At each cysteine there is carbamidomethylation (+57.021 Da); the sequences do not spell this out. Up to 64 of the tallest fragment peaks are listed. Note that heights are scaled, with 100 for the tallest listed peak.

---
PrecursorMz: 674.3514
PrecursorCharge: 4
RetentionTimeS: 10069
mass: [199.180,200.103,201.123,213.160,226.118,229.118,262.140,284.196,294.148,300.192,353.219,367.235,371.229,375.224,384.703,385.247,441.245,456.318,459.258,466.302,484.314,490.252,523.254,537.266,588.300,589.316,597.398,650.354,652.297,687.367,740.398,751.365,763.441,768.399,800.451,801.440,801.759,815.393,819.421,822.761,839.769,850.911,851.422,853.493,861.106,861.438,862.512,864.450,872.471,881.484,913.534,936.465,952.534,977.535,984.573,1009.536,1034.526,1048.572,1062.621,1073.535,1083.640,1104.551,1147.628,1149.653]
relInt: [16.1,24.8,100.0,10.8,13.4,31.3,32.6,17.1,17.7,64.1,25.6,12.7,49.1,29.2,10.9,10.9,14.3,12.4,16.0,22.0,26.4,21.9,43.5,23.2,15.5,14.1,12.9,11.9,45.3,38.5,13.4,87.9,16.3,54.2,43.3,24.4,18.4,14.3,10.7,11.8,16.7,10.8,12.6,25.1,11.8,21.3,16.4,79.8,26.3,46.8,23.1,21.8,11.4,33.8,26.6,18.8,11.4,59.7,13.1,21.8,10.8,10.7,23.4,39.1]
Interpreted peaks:
y2 +DK: 262.140
y3 +L: 375.224
y4 +D: 490.252
y5 +V: 589.316
y8 +SM[Oxidation]I: 936.465
y9 +H: 1073.535
y9++: 537.266
y14++: 815.393
y15++ +A: 850.911
y22+++: 822.761
y23+++ +D: 861.106
b2 +ID: 229.118
b7: 768.399
b7++: 384.703
b8 +I: 881.484
b8++: 441.245
y8-CH4SO: 872.471
y9-CH4SO: 1009.536
b8-NH3: 864.450
b9-NH3: 977.535
b10-NH3: 1048.572
a2: 201.123
a8: 853.493
int(IV): 213.160
int(PQ): 226.118
y23+++ iso1: 861.438
Call: IDSARPQILAAEENLHSM[Oxidation]IVDLDK - very high
Chemical formula: C115H192N32O40S; Theoretical neutral mass: 2693.3694 Da; Explained intensity: 45%; Protein: MICOS complex subunit MIC60 (immt, Q6PFS4); Organism: Danio rerio; Observed mass: 2693.376 Da; Residues the ladder does not order: S3-Q7, A11-L15, S17-I19, D23-K24

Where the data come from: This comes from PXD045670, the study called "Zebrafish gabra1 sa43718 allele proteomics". This one is from Danio rerio. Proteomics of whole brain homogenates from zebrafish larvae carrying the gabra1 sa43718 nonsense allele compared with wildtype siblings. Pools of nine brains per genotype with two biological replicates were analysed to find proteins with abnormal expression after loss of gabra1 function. TCA precipitation, PreOmics iST tryptic digestion, C18 nanoLC (180 min gradient), Q Exactive Plus DDA top10 positive mode, label-free spectral counts. The sample: material: whole brain homogenate. Digest: trypsin.